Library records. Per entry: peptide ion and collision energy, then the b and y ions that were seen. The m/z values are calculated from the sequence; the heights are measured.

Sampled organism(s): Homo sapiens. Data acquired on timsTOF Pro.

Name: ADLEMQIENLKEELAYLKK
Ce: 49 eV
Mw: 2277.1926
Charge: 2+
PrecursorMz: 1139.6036
productMz: [275.208, 300.155, 388.292, 429.198, 551.355, 560.238, 622.392, 688.297, 735.476, 801.381, 864.519, 930.424, 993.562, 1044.467, 1121.656, 1157.551, 1348.783, 1477.826, 1543.731]
ab: [31, 100, 88, 47, 60, 89, 50, 35, 32, 87, 27, 48, 64, 31, 24, 12, 23, 11, 44]
annotation: ["y2", "b3", "y3", "b4", "y4", "b5", "y5", "b6", "y6", "b7", "y7", "b8", "y8", "b9", "y9", "b10", "y11", "y12", "b13"]

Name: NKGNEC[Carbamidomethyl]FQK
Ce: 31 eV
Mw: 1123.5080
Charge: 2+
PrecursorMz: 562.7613
productMz: [414.210, 422.240, 582.270, 711.313, 825.356, 850.351, 882.377]
ab: [57, 28, 41, 32, 71, 76, 100]
annotation: ["b4", "y3", "y4", "y5", "y6", "b7", "y7"]

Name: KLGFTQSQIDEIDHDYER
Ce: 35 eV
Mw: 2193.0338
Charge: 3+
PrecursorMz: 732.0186
productMz: [242.186, 304.162, 360.159, 417.672, 467.225, 474.215, 538.736, 547.324, 582.252, 596.249, 624.317, 675.382, 716.821, 719.311, 760.337, 762.414, 824.366, 834.338, 864.415, 874.890, 890.473, 947.422, 948.424, 976.935, 1003.557, 1010.468, 1033.477, 1076.464, 1118.584, 1191.491, 1304.575]
ab: [23, 41, 57, 41, 40, 50, 51, 9, 49, 35, 33, 15, 35, 8, 30, 17, 42, 100, 27, 56, 30, 24, 35, 49, 7, 28, 41, 35, 19, 36, 8]
annotation: ["b2", "y2", "y5^2+", "y6^2+", "y3", "y7^2+", "y8^2+", "b5", "y4", "y9^2+", "b11^2+", "b6", "y11^2+", "y5", "y12^2+", "b7", "y13^2+", "y6", "b15^2+", "y14^2+", "b8", "y7", "y15^2+", "y16^2+", "b9", "b17^2+", "y17^2+", "y8", "b10", "y9", "y10"]

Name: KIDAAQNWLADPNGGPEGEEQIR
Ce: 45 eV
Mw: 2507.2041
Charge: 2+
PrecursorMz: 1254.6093
productMz: [288.203, 357.213, 416.262, 428.250, 1111.589, 1226.616, 1282.602, 1468.666]
ab: [100, 90, 17, 55, 59, 97, 74, 17]
annotation: ["y2", "b3", "y3", "b4", "b10", "b11", "y12", "y14"]

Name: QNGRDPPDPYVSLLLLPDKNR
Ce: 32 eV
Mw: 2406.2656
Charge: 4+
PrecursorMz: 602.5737
productMz: [417.257, 428.256, 456.231, 489.225, 532.284, 541.340, 570.757, 571.258, 620.291, 629.337, 634.390, 668.311, 742.421, 855.505, 880.391, 968.589, 976.528, 977.444, 1140.507]
ab: [14, 100, 79, 44, 15, 49, 44, 99, 69, 99, 66, 29, 77, 69, 62, 29, 14, 49, 55]
annotation: ["y3", "y7^2+", "b4", "b9^2+", "y4", "y9^2+", "b10^2+", "b5", "b11^2+", "y5", "y11^2+", "b6", "y6", "y7", "b8", "y8", "y17^2+", "b9", "b10"]